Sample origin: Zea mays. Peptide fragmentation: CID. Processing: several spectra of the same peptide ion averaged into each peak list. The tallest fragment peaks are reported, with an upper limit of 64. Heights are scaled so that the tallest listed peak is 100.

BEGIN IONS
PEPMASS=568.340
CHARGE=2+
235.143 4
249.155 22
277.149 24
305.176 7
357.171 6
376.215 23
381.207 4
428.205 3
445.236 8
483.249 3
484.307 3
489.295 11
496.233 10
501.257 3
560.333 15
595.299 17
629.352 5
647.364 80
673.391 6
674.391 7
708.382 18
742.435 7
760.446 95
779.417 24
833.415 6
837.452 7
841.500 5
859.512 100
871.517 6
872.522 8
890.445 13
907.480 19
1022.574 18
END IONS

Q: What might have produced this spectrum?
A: LYVISALAGTK
Probability: 99%
Competing matches: none in contention

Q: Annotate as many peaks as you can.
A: 249.16: a2, 277.15: b2, 305.18: y3, 376.22: b3, 489.30: b4, 560.33: y6, 629.35: b6-H2O, 647.36: b6, 742.44: b7-H2O, 760.45: b7, 841.50: y9-H2O, 859.51: y9, 1022.57: y10

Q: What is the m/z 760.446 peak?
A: m/z 760.446, ion b7, the first 7 residues (LYVISAL), charge 1+.

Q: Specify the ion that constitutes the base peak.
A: m/z 859.512, ion y9, the last 9 residues (VISALAGTK), charge 1+.